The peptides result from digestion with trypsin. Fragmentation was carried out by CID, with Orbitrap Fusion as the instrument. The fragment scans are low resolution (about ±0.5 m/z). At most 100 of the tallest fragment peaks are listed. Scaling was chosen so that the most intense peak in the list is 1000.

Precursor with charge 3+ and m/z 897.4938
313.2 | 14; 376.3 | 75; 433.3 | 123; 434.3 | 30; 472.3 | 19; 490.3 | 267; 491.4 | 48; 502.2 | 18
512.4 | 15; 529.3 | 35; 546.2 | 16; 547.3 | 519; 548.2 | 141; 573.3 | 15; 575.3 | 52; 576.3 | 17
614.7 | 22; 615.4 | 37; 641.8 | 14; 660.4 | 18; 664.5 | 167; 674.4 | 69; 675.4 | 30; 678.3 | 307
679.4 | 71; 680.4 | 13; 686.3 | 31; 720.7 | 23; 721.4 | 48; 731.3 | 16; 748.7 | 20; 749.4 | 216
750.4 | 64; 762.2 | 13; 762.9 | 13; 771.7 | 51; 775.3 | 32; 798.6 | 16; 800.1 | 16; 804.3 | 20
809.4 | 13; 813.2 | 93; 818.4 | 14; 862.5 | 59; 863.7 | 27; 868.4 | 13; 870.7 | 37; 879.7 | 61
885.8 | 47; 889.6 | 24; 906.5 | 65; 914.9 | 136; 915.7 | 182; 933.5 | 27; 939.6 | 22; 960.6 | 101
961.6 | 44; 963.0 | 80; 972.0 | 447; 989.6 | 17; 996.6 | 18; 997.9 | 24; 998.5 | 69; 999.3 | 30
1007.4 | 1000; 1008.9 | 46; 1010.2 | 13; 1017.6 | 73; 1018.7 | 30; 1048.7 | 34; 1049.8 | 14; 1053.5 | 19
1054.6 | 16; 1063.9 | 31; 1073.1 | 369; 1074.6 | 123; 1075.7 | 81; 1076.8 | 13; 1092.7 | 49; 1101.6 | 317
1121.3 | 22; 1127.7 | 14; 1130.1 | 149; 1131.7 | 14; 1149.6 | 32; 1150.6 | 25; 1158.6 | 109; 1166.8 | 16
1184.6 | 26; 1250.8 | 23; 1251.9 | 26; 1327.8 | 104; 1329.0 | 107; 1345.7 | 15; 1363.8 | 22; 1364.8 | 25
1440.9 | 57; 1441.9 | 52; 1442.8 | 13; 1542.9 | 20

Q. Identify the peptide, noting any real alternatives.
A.
  [TMT6plex]-MTIVTNAGGPGVLTTDALAMGGGK[TMT6plex] [99%]

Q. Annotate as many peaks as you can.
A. 376.3 y1; 433.3 y2; 490.3 y3; 491.4 y3 isotope; 529.3 y4-18; 547.3 y4; 548.2 y4 isotope; 575.3 b3; 576.3 b3 isotope; 664.5 b12^2; 674.4 b4; 675.4 b4 isotope; 678.3 y5; 679.4 y5 isotope; 749.4 y6; 750.4 y6 isotope; 775.3 b5; 813.2 b15-18^2; 862.5 y7; 889.6 b6; 914.9 b17^2; 933.5 y8; 960.6 b7; 961.6 b7 isotope; 963.0 b18-18^2 or b18-17^2; 972.0 b18^2; 1007.4 b19^2; 1017.6 b8; 1018.7 b8 isotope; 1048.7 y9; 1049.8 y9 isotope; 1074.6 b9; 1075.7 b9 isotope; 1101.6 b21^2; 1149.6 y10; 1150.6 y10 isotope; 1158.6 b23^2; 1250.8 y11; 1327.8 b12; 1329.0 b12 isotope; 1363.8 y12; 1440.9 b13; 1441.9 b13 isotope